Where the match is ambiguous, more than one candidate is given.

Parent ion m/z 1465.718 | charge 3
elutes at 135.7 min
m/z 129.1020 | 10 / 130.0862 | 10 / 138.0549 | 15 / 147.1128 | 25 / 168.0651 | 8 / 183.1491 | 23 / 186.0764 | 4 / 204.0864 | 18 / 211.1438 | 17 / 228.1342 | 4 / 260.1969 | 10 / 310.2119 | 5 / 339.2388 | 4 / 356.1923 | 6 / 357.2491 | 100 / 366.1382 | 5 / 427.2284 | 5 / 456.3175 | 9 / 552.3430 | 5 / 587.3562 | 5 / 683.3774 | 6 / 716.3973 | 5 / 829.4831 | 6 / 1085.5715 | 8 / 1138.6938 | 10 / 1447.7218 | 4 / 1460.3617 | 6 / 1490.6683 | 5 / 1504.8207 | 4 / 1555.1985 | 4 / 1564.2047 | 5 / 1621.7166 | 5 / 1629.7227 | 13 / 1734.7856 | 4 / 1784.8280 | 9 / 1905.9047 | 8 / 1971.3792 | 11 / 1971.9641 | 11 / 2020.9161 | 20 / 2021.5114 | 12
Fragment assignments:
y_1 +K	147.11
y_2 +L	260.20
y_3 +P	357.25
y_4 +V	456.32
y_5 +M	587.36
y_6 +E	716.40
y_7 +L	829.48
y_10 +PIV	1138.69
b_2 +LN	228.13
b_3 +Q	356.19
b_4 +A	427.23
b_10	1085.57
y_1-H2O	129.10
y_1-NH3	130.09
y_3-H2O	339.24
b_28-NH3²⁺	1555.20
internal-PI-CO	183.15
internal-PI	211.14
internal-PIV	310.21
internal-PIVLEM	683.38
Rank 1: LNQATVTSNRPGLFYGQC[Carbamidomethyl]SEIC[Carbamidomethyl]GSNHSFMPIVLEMVPLK, 90%
Modifications: carbamidomethylation on C18 and carbamidomethylation on C22; Calculated monoisotopic mass: 4394.1320 Da; Intensity explained: 61%; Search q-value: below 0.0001; Neutral mass: 4394.132 Da

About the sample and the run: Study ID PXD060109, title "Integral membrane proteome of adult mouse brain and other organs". The biological material was derived from Mus musculus. The sample: genotype: wild type; material: forebrain; extract: integral membrane fraction (carbonate-extracted); time: adult. The digestion used trypsin.